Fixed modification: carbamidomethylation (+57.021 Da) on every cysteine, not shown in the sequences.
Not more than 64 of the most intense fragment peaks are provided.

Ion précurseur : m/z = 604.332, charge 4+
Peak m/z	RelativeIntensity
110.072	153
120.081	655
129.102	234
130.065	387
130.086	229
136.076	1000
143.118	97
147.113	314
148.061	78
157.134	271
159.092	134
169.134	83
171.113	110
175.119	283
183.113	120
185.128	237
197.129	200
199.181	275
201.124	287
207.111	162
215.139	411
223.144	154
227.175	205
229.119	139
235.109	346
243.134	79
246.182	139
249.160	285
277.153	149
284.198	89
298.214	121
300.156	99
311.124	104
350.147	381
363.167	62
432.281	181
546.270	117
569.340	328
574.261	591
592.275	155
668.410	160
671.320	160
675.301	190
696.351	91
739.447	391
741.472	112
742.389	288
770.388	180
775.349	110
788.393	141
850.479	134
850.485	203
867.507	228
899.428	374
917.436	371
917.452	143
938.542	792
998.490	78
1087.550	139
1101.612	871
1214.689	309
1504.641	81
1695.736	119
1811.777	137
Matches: {"ELPHDPVEVALLYAQAVHSVVK": "99%"}
Chemical formula: C111H176N28O32; Bond coverage: 15 of 21; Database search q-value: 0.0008; Measured neutral mass: 2413.299 Da; Residues whose order the peaks leave open: E1-L2, P3-D5, P6-V7, V9-A10, S19-V20
Identified fragments: 110.072 (imm H) | 129.102 (y1-H2O) | 130.086 (y1-NH3) | 136.076 (imm Y) | 143.118 (internal VA-CO) | 147.113 (y1) | 157.134 (internal AL-CO) | 169.134 (internal PV-CO) | 171.113 (internal VA) | 185.128 (internal AL) | 197.129 (internal PV) | 199.181 (internal LL-CO) | 201.124 (internal VE-CO) | 207.111 (internal YA-CO) | 215.139 (a2) | 227.175 (internal LL) | 229.119 (internal VE) | 235.109 (internal YA) | 243.134 (b2) | 246.182 (y2) | 249.160 (internal LY-CO) | 277.153 (internal LY) | 284.198 (internal VAL) | 298.214 (internal ALL) | 300.156 (internal EVA) | 350.147 (internal PHD) | 363.167 (internal YAQ) | 432.281 (y4) | 546.270 (internal PHDPV) | 569.340 (y5) | 574.261 (b5-H2O) | 592.275 (b5) | 668.410 (y6) | 671.320 (b6-H2O) | 739.447 (y7) | 770.388 (b7-H2O) | 788.393 (b7) | 850.479 (y8-NH3) | 867.507 (y8) | 899.428 (b8-H2O) | 917.436 (b8) | 938.542 (y9) | 998.490 (b9-H2O) | 1087.550 (b10) | 1101.612 (y10) | 1214.689 (y11)

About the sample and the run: The study covers Spodoptera frugiperda and Trichoplusia ni. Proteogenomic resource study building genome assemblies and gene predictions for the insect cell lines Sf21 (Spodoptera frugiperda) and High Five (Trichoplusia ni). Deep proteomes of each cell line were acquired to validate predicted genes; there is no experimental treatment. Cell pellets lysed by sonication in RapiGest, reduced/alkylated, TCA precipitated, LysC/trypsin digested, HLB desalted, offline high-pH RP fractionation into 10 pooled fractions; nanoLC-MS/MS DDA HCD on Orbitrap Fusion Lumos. Sample conditions: strain: Sf21; material: cells; extract: tryptic peptides, high pH reversed-phase prefractionated; method: MaxQuant Andromeda peak list, HCD FTMS. The digest was prepared with trypsin. Note that fragments of known charge are reported as if singly charged.